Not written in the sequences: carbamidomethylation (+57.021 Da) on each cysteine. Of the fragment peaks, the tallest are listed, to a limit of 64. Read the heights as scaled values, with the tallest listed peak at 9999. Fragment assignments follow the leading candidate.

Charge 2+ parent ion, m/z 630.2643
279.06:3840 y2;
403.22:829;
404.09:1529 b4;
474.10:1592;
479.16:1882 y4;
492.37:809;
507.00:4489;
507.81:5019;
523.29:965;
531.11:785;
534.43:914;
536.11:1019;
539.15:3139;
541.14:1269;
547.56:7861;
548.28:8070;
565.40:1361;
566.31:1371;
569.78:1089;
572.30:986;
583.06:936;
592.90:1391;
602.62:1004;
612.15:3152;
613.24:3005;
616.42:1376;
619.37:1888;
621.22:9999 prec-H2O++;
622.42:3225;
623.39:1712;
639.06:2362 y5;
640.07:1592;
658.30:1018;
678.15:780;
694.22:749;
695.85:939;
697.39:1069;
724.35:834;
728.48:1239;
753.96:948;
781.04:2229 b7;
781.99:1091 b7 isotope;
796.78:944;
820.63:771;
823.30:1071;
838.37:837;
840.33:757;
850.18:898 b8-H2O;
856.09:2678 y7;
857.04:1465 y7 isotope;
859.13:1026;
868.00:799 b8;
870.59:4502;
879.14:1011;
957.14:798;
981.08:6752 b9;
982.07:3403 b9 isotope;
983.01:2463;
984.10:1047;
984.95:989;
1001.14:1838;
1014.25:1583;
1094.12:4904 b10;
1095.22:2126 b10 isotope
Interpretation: GSMQGCCSILF [99%]
Chemical formula: C51H82N14O17S3 | Theoretical neutral mass: 1258.5145 Da | Error: -0.3 ppm | Matched intensity: 34% | Observed mass: 1258.514 Da

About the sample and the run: enzyme=trypsin. Fragmentation = CID. Fragments were measured at unit resolution, so match them within 0.5 m/z.